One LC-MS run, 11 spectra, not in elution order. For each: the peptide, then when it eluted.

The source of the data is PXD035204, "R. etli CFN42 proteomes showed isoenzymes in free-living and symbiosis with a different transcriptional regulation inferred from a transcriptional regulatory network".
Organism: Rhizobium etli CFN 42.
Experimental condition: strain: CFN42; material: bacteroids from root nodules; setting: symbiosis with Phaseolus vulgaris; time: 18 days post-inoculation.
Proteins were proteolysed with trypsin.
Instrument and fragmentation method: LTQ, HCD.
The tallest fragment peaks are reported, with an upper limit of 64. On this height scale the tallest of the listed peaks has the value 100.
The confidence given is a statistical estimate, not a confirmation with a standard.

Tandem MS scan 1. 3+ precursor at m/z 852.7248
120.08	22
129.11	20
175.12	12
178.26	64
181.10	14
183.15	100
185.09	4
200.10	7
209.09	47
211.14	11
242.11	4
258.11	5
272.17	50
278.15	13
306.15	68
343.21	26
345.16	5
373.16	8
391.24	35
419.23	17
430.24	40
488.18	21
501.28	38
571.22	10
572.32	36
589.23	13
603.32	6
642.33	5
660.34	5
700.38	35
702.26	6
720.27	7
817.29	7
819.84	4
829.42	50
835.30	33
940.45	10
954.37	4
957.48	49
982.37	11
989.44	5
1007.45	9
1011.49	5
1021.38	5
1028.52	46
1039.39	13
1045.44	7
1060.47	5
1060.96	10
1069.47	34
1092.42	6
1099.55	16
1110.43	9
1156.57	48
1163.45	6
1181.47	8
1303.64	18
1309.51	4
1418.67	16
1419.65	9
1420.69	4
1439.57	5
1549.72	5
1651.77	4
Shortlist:
1) [-17.0265]-QPPLPSGMDTMDFGAAQEQAASAPR	99%
Fragment assignments:
- y1 +R, 175.12
- y2 +P, 272.17
- y3 +A, 343.21
- y4 +S, 430.24
- y5 +A, 501.28
- y6 +A, 572.32
- y7 +Q, 700.38
- y8 +E, 829.42
- y9 +Q, 957.48
- y10 +A, 1028.52
- y11 +A, 1099.55
- y12 +G, 1156.57
- y13 +F, 1303.64
- y14 +D, 1418.67
- y15 +M, 1549.72
- y21++, 1069.47
- b2 +[-17.0265]-QP, 209.09
- b3 +P, 306.15
- b4 +L, 419.23
- b6 +PS, 603.32
- b7 +G, 660.34
- b10 +MDT, 1007.45
- y9-NH3, 940.45
- y10-NH3, 1011.49
- y21-H2O++, 1060.47
- y21-NH3++, 1060.96
- b7-H2O, 642.33
- b10-H2O, 989.44
- a2, 181.10
- a3, 278.15
- a4, 391.24
- int PL-CO, 183.15
- int PS, 185.09
- int AQ, 200.10
- int PL, 211.14
- int PSG, 242.11
- int QE, 258.11
- int PSGM, 373.16
- int PSGMD, 488.18
- int PSGMDT, 589.23
- imm(F), 120.08
Recorded at 181.8 min

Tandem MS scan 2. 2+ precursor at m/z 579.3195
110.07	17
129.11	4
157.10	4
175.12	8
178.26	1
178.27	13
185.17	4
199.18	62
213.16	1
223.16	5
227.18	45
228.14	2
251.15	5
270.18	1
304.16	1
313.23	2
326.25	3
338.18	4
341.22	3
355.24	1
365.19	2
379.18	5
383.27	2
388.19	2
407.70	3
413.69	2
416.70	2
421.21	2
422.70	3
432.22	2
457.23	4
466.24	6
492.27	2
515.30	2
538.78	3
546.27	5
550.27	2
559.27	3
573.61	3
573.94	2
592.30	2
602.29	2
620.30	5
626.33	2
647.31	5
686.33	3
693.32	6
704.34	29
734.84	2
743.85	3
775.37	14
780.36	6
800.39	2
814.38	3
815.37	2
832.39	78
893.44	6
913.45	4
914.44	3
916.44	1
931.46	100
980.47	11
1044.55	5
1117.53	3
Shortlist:
1) IIVGAGTNQER	99%
Fragment assignments:
- y1 +R, 175.12
- y2 +E, 304.16
- y3 +Q, 432.22
- y4 +N, 546.27
- y5 +T, 647.31
- y6 +G, 704.34
- y7 +A, 775.37
- y7++, 388.19
- y8 +G, 832.39
- y8++, 416.70
- y9 +V, 931.46
- y9++, 466.24
- y10 +I, 1044.55
- b2 +II, 227.18
- b3 +V, 326.25
- b4 +G, 383.27
- y6-H2O, 686.33
- y7-H2O++, 379.18
- y8-H2O, 814.38
- y8-NH3, 815.37
- y8-H2O++, 407.70
- y9-H2O, 913.45
- y9-NH3, 914.44
- y9-H2O++, 457.23
- a2, 199.18
- int VG, 157.10
- int IV-CO, 185.17
- int IV, 213.16
- int VGA, 228.14
- int IVG, 270.18
- int IVGA, 341.22
Further peaks fit a co-eluting peptide: HLMTHHSLSPEEYR (3+, m/z 579.61): b2 251.15, y2 338.18, b5 620.30, y5 693.32, y6 780.36, y7 893.44, y8 980.47, y9 1117.53
Recorded at 46.8 min

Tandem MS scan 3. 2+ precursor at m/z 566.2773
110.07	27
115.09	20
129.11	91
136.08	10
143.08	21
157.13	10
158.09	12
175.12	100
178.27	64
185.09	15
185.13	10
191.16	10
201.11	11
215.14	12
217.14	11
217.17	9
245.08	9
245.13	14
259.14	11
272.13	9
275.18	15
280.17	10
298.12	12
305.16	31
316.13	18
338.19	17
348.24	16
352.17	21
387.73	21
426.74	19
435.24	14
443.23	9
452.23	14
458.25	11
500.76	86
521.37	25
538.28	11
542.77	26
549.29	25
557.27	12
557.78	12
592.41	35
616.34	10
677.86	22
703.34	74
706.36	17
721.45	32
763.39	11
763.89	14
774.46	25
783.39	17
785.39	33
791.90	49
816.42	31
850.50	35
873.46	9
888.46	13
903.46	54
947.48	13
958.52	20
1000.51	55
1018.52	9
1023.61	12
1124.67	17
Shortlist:
1) MPSLHPMYR	99%
Fragment assignments:
- y1 +R, 175.12
- y2 +Y, 338.19
- y5 +HPM, 703.34
- y5++, 352.17
- y6 +L, 816.42
- y7 +S, 903.46
- y7++, 452.23
- y8 +P, 1000.51
- y8++, 500.76
- b3 +MPS, 316.13
- y1-NH3, 158.09
- y7-H2O++, 443.23
- b3-H2O, 298.12
- a2, 201.11
- precursor-H2O++, 557.27
- int PSLH, 435.24
- imm(H), 110.07
- imm(Y), 136.08
Recorded at 68.5 min

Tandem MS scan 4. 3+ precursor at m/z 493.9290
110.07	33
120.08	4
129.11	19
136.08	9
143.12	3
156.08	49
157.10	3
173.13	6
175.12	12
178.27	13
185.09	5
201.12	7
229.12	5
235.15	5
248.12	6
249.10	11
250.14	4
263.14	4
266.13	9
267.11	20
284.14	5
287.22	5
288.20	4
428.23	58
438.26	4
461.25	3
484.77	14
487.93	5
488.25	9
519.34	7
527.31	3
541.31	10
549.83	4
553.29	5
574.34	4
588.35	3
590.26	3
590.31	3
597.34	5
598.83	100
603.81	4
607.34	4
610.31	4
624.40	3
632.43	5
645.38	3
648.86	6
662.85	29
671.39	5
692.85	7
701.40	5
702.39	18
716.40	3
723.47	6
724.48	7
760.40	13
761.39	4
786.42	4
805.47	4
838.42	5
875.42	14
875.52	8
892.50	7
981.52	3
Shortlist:
1) RRGEAIGDLLDQH	99%
Fragment assignments:
- y1 +H, 156.08
- y2 +Q, 284.14
- b4++, 250.14
- b8++, 428.23
- b9++ +L, 484.77
- b10++ +L, 541.31
- b11++ +D, 598.83
- b12++ +Q, 662.85
- y2-H2O, 266.13
- y2-NH3, 267.11
- y4-NH3++, 248.12
- b5-NH3, 553.29
- b8-NH3, 838.42
- b11-NH3++, 590.31
- precursor-H2O+++, 487.93
- precursor-NH3+++, 488.25
- int DL-CO, 201.12
- int DL, 229.12
- imm(H), 110.07
Recorded at 70.9 min

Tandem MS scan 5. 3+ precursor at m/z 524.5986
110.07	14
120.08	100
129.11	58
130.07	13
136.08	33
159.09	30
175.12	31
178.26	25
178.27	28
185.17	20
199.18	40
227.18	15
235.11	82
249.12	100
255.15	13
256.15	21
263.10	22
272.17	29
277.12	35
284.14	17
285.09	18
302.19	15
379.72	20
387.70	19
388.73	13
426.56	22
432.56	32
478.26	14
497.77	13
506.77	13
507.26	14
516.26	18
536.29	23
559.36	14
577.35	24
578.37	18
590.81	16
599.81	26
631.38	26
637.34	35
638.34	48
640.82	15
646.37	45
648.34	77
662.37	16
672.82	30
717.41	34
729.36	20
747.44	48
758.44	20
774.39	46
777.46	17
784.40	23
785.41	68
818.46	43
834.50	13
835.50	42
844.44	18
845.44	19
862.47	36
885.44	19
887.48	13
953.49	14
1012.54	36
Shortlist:
1) FEPWGHTAGGFIPR	99%
Fragment assignments:
- y1 +R, 175.12
- y2 +P, 272.17
- y6, 646.37
- y7 +A, 717.41
- y8 +T, 818.46
- y9++ +H, 478.26
- y10 +G, 1012.54
- y10++, 506.77
- y11++ +W, 599.81
- y12++ +P, 648.34
- y12+++, 432.56
- b2 +FE, 277.12
- y2-NH3, 255.15
- y10-H2O++, 497.77
- y11-H2O++, 590.81
- a2, 249.12
- imm(H), 110.07
- imm(F), 120.08
- imm(W), 159.09
Recorded at 115.9 min

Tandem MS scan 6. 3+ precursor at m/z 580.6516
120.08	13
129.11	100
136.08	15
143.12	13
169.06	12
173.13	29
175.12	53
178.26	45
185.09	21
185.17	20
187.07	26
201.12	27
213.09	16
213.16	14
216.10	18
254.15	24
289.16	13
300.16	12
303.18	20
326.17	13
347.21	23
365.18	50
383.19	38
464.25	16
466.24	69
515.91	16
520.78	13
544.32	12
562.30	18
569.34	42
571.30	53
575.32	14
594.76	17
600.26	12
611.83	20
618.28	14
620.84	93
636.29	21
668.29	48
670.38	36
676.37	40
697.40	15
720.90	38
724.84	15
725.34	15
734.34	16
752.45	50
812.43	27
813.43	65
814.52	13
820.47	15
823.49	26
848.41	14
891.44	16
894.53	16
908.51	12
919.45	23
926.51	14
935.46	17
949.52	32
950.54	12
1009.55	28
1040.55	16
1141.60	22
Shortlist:
1) EGITVVTNLHTLDTAR	99%
Fragment assignments:
- y1 +R, 175.12
- y3 +TA, 347.21
- y5 +LD, 575.32
- y6 +T, 676.37
- y7 +H, 813.43
- y8 +L, 926.51
- y9 +N, 1040.55
- y9++, 520.78
- y10 +T, 1141.60
- y10++, 571.30
- y11++ +V, 620.84
- y12++ +V, 670.38
- y13++ +T, 720.90
- b2 +EG, 187.07
- b3 +I, 300.16
- y10-H2O++, 562.30
- y11-H2O++, 611.83
- b2-H2O, 169.06
- b4-H2O, 383.19
- int TNLH, 466.24
Recorded at 108.4 min

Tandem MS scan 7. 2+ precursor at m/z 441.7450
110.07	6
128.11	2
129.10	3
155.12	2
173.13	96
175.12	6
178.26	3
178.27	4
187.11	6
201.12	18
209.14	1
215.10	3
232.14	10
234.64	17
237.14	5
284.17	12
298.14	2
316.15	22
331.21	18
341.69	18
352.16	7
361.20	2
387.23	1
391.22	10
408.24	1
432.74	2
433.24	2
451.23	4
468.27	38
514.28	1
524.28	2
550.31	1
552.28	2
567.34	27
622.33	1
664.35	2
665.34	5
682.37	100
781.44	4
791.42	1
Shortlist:
1) TVDVHVGR	99%
Fragment assignments:
- y1 +R, 175.12
- y2 +G, 232.14
- y3 +V, 331.21
- y4 +H, 468.27
- y4++, 234.64
- y5 +V, 567.34
- y5++, 284.17
- y6 +D, 682.37
- y6++, 341.69
- y7 +V, 781.44
- y7++, 391.22
- b2 +TV, 201.12
- b3 +D, 316.15
- b5 +VH, 552.28
- y5-NH3, 550.31
- y6-H2O, 664.35
- y6-NH3, 665.34
- b3-H2O, 298.14
- a2, 173.13
- a5, 524.28
- precursor-H2O++, 432.74
- precursor-NH3++, 433.24
- int VD-CO, 187.11
- int VH-CO, 209.14
- int VD, 215.10
- int VH, 237.14
- int DVH, 352.16
- int VDVH, 451.23
- imm(H), 110.07
Recorded at 36.3 min

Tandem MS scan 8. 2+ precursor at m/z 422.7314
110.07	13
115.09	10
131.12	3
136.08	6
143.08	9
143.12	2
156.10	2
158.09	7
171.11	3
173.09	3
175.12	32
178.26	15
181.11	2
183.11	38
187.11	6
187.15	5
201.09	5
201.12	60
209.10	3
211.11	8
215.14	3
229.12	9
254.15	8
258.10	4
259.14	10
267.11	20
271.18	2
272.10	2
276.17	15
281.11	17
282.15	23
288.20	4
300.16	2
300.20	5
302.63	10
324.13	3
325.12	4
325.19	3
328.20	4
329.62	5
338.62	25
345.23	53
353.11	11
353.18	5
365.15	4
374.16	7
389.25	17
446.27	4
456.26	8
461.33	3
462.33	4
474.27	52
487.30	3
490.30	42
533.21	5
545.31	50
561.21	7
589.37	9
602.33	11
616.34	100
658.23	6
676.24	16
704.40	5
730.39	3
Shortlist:
1) EVAAEGIR	95%
2) EVAAEGLR	5%
I/L variants: identical fragment masses.
Fragment assignments for the first candidate:
- y1 +R, 175.12
- y2 +I, 288.20
- y3 +G, 345.23
- y4 +E, 474.27
- y5 +A, 545.31
- y6 +A, 616.34
- b2 +EV, 229.12
- b3 +A, 300.16
- y1-NH3, 158.09
- y2-NH3, 271.18
- y3-NH3, 328.20
- y4-H2O, 456.26
- b2-H2O, 211.11
- b3-H2O, 282.15
- b4-H2O, 353.18
- a2, 201.12
- int AA-CO, 115.09
- int AA, 143.08
- int VA-CO, 143.12
- int VA, 171.11
- int AE-CO, 173.09
- int AE, 201.09
Recorded at 38.8 min

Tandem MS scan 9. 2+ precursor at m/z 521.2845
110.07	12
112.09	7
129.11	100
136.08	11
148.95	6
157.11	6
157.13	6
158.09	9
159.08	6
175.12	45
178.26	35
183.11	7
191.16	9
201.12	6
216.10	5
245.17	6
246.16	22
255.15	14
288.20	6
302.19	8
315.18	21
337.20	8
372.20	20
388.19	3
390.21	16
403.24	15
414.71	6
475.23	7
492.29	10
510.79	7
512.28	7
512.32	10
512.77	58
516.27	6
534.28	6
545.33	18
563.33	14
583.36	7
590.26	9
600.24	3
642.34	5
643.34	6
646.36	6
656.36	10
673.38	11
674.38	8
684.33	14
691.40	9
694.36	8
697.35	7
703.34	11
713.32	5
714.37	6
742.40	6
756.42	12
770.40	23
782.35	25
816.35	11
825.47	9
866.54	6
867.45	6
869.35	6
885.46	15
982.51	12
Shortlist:
1) RELGWQPR	99%
Fragment assignments:
- y1 +R, 175.12
- y5, 643.34
- y6 +L, 756.42
- y7 +E, 885.46
- b5, 642.34
- b6 +Q, 770.40
- b7 +P, 867.45
- y1-H2O, 157.11
- y1-NH3, 158.09
- y2-NH3, 255.15
- a6, 742.40
- precursor-H2O++, 512.28
- precursor-NH3++, 512.77
- imm(R-NH3), 112.09
Recorded at 47.7 min

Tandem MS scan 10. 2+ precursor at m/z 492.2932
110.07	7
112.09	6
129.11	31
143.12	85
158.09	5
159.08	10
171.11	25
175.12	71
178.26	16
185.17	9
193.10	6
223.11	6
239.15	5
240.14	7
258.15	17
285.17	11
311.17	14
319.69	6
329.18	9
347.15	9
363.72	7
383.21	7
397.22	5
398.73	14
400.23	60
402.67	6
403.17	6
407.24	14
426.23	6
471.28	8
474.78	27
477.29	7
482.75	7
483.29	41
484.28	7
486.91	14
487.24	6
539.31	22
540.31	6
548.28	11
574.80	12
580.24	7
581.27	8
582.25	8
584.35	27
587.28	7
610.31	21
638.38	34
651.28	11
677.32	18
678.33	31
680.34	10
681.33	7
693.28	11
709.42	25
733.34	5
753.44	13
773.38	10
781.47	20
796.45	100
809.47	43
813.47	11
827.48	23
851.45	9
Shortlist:
1) GISAVRPGAR	99%
Fragment assignments:
- y1 +R, 175.12
- y4 +PGA, 400.23
- y7++ +AVR, 363.72
- y8 +S, 813.47
- y8++, 407.24
- b2 +GI, 171.11
- b3 +S, 258.15
- b4 +A, 329.18
- b6 +VR, 584.35
- b9 +PGA, 809.47
- y1-NH3, 158.09
- y4-NH3, 383.21
- y5-NH3, 539.31
- y6-NH3, 638.38
- y6-NH3++, 319.69
- y7-NH3, 709.42
- y8-NH3, 796.45
- y8-NH3++, 398.73
- b3-H2O, 240.14
- b4-H2O, 311.17
- a2, 143.12
- a9, 781.47
- precursor-H2O++, 483.29
- int SA, 159.08
- imm(R-NH3), 112.09
Recorded at 34.5 min

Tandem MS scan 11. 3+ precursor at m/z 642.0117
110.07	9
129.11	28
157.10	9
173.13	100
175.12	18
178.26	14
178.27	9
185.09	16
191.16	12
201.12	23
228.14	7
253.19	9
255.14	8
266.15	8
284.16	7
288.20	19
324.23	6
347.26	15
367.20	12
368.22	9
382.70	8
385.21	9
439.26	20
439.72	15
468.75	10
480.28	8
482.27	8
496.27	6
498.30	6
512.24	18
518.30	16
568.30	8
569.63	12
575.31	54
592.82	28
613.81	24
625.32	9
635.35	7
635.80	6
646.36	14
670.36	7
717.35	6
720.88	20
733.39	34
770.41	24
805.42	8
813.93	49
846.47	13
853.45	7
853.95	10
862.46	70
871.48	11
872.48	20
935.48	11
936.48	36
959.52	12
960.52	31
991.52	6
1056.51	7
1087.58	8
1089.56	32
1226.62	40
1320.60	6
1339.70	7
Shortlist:
1) SLPSVTIHENLSQTEIR	99%
Fragment assignments:
- y1 +R, 175.12
- y2 +I, 288.20
- y4 +TE, 518.30
- y5 +Q, 646.36
- y6 +S, 733.39
- y6++, 367.20
- y7 +L, 846.47
- y8 +N, 960.52
- y9 +E, 1089.56
- y10 +H, 1226.62
- y10++, 613.81
- y11 +I, 1339.70
- y11++, 670.36
- y12++ +T, 720.88
- y13++ +V, 770.41
- y14++ +S, 813.93
- y15++ +P, 862.46
- y15+++, 575.31
- b2 +SL, 201.12
- b4 +PS, 385.21
- y14-NH3++, 805.42
- y15-H2O++, 853.45
- y15-NH3++, 853.95
- a2, 173.13
- int PS-CO, 157.10
- int PS, 185.09
- int NL, 228.14
- int PSV-H2O, 266.15
- int PSV, 284.16
- int PSVTI, 498.30
- int PSVTIH, 635.35
- imm(H), 110.07
Recorded at 104.3 min